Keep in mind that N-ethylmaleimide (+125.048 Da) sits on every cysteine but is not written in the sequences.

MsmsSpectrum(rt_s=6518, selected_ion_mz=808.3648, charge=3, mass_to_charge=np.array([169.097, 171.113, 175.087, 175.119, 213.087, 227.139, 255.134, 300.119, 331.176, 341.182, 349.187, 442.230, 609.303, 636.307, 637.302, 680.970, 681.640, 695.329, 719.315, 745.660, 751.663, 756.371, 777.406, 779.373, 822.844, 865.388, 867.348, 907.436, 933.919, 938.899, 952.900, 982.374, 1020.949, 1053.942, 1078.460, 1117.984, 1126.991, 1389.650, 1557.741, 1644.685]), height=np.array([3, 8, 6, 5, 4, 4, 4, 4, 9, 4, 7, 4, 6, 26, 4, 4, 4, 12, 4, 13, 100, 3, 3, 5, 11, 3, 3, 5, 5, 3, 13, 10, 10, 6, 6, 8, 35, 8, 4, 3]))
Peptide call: AVPDSSHLDDDERTEFPYW[+15.9949]K
Confidence: likely
Neutral mass: 2422.073 Da
Ions assigned:
m/z 349.19: y2+
m/z 609.30: y4+
m/z 756.37: y5+
m/z 636.31: y9++
m/z 865.39: y13++
m/z 933.92: y14++
m/z 1020.95: y16++
m/z 1078.46: y17++
m/z 1126.99: y18++
m/z 751.66: y18+++
m/z 171.11: b2+
m/z 719.32: b13++
m/z 331.18: y2-H2O+
m/z 1117.98: y18-H2O++
m/z 300.12: internal-PDS

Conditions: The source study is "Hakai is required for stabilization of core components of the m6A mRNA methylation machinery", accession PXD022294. Species: Drosophila melanogaster. Sample conditions: strain: S2R+; material: cells; genotype: control knockdown (lacZ dsRNA). Proteolysis was carried out with trypsin. Fragmentation by HCD; spectra measured on Q Exactive Plus.